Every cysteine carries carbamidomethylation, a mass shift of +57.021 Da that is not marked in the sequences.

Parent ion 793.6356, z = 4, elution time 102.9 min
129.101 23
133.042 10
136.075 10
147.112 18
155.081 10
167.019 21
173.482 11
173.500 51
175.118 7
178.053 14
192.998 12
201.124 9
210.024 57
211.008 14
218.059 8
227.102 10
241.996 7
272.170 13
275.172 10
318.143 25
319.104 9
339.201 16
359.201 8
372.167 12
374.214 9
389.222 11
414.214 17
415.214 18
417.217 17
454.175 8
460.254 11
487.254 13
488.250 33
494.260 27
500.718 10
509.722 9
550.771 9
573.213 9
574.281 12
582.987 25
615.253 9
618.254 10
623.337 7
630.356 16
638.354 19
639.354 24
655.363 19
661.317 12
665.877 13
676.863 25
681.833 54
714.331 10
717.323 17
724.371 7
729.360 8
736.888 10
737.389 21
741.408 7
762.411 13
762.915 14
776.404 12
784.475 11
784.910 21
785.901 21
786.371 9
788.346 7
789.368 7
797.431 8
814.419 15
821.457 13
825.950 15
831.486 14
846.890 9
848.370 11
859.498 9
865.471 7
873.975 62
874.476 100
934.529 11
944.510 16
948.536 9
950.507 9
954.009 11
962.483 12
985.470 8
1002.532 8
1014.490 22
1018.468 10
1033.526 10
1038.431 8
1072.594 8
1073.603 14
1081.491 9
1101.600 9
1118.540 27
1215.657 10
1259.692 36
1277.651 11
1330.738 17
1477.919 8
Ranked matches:
* MEGKGDVMSTACGTPGYVAPEVLAQKPYSK, 0.90
Mods: only the fixed ones
Monoisotopic mass: 3170.5086 Da
Explained intensity: 36%
Bond coverage: 10 of 29
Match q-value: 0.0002
Protein's organism: Mus musculus
Fragment ions: {"129.101": "y1-H2O", "133.042": "immonium C(cam)", "136.075": "immonium Y", "147.112": "y1", "318.143": "internal PGY", "319.104": "internal CGT", "389.222": "internal KPY", "488.250": "internal PGYVA", "494.260": "y4", "509.722": "b10-H2O(2+)", "582.987": "y16(3+)", "618.254": "b6", "630.356": "y11(2+)", "638.354": "internal PEVLAQ", "665.877": "y12(2+)", "717.323": "b7", "789.368": "parent-NH3(4+)", "821.457": "y7", "848.370": "b8", "865.471": "y16-NH3(2+)", "873.975": "y16(2+)", "874.476": "y16(2+) iso1", "934.529": "y8", "944.510": "y18-NH3(2+)", "1259.692": "y11", "1277.651": "y24(2+)", "1330.738": "y12"}

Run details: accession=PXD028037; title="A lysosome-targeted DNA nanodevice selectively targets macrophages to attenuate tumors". Sample organism: Mus musculus. The protein sample was treated with trypsin for digestion. Data were collected with HCD fragmentation on Orbitrap Fusion Lumos.